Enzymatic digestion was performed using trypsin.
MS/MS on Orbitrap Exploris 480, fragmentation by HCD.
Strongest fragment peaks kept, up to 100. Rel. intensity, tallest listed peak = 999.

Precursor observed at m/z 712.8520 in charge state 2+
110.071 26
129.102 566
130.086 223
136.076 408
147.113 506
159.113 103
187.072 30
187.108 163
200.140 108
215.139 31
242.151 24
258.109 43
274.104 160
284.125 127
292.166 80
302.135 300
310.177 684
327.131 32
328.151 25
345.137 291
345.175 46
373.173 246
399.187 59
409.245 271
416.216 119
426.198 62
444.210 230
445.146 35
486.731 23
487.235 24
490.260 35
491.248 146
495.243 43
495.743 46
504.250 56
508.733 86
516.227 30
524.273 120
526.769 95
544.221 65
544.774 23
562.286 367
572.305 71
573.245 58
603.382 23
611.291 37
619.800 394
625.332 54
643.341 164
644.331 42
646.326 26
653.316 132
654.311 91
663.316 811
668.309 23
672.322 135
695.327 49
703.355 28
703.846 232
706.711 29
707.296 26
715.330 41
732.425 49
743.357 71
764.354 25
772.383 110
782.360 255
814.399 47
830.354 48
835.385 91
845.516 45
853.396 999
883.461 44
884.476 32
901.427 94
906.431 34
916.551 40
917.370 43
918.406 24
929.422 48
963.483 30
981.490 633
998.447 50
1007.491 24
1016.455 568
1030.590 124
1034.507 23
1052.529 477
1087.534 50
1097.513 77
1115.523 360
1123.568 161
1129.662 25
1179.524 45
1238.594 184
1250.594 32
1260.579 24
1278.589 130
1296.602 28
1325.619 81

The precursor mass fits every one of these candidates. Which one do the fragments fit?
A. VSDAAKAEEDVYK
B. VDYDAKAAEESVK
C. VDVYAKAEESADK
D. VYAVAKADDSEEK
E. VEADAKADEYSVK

VSDAAKAEEDVYK, candidate A. Count of matched b and y ions: 29 for A, 6 for B, 4 for C, 4 for D and 7 for E.

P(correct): 0.99
Annotation:
* 147.113 = y1
* 310.177 = y2
* 409.245 = y3
* 524.273 = y4
* 653.316 = y5
* 782.360 = y6
* 853.396 = y7
* 981.490 = y8
* 491.248 = y8^2+
* 1052.529 = y9
* 526.769 = y9^2+
* 1123.568 = y10
* 562.286 = y10^2+
* 1238.594 = y11
* 619.800 = y11^2+
* 1325.619 = y12
* 663.316 = y12^2+
* 187.108 = b2
* 302.135 = b3
* 373.173 = b4
* 444.210 = b5
* 572.305 = b6
* 643.341 = b7
* 772.383 = b8
* 901.427 = b9
* 1016.455 = b10
* 508.733 = b10^2+
* 1115.523 = b11
* 1278.589 = b12
* 129.102 = y1-H2O
* 130.086 = y1-NH3
* 292.166 = y2-H2O
* 764.354 = y6-H2O
* 835.385 = y7-H2O
* 963.483 = y8-H2O
* 611.291 = y11-NH3^2+
* 654.311 = y12-H2O^2+
* 284.125 = b3-H2O
* 426.198 = b5-H2O
* 625.332 = b7-H2O
* 998.447 = b10-H2O
* 1097.513 = b11-H2O
* 1260.579 = b12-H2O
* 159.113 = a2
* 345.175 = a4
* 416.216 = a5
* 1087.534 = a11
* 1250.594 = a12
* 703.846 = precursor-H2O^2+
* 187.072 = int. DA
* 200.140 = int. AK
* 258.109 = int. DAA
* 274.104 = int. SDA
* 136.076 = imm(Y)